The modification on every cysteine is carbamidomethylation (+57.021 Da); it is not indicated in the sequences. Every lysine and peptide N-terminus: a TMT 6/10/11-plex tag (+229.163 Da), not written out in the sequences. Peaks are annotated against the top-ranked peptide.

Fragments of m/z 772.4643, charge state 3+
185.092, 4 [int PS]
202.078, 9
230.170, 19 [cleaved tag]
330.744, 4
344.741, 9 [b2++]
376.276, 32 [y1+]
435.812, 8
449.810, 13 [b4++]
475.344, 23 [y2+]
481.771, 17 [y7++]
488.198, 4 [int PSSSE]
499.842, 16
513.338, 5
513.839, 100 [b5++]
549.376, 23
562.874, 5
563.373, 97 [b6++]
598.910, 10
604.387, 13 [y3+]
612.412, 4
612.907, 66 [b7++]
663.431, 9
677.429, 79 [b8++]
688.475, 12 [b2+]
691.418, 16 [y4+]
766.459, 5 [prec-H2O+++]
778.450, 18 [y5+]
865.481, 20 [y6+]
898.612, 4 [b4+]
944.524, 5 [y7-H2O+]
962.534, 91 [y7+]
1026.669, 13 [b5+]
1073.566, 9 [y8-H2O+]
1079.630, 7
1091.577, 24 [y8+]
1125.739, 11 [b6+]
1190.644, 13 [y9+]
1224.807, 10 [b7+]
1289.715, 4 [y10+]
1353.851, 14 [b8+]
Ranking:
  TKPLQVVEPSSSEVK	high
Theoretical neutral mass: 2314.3716 Da | Error: -0.2 ppm | Share of listed intensity explained: 88% | Bonds covered: 12 of 14 | Protein: Electron transfer flavoprotein subunit beta (EU348_02610, A0A411DIA4) | Residues: 197-211 | Measured neutral mass: 2314.371 Da | Order not fixed by the main ion series: T1-K2, P3-L4

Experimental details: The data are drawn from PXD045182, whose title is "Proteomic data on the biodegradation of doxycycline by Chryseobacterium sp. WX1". Material from Chryseobacterium sp. P567 was analysed. Sample conditions: strain: WX1; material: cells; time: 24 h; medium: doxycycline degradation medium. Digestion protease: trypsin. Measured on Orbitrap Exploris 480 (HCD).